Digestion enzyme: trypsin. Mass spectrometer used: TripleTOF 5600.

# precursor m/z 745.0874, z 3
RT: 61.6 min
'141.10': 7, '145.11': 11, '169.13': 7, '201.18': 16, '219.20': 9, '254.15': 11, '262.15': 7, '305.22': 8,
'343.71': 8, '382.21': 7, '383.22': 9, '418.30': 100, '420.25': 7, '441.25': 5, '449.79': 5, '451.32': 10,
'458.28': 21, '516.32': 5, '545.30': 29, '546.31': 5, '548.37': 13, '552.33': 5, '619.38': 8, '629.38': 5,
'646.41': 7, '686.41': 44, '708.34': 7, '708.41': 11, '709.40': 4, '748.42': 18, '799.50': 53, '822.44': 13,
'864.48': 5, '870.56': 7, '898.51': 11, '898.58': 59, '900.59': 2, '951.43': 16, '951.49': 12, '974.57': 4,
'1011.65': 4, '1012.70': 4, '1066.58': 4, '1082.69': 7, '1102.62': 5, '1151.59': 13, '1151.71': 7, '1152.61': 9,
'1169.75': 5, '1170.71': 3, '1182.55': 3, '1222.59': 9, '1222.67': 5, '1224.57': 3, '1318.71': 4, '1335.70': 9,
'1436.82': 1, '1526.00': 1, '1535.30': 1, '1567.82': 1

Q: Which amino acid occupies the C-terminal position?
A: It is arginine (R).

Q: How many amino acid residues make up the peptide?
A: 18 amino acid residues.

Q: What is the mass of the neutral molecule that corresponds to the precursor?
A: Computed: 2232.240 Da. Method: (m/z − 1.00728) × 3.

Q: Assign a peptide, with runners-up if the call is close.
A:
1. [iTRAQ8plex]-LPNGLVIASLENYSPVSR, high

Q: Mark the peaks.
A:
262.15 → y2+
545.30 → y5+
951.43 → y8+
1151.59 → y10+
1222.59 → y11+
1335.70 → y12+
418.30 → b1+
629.38 → b3+
686.41 → b4+
799.50 → b5+
898.58 → b6+
1011.65 → b7+
1082.69 → b8+
441.25 → y4-NH3+
1151.71 → b9-H2O+
382.21 → internal PNGL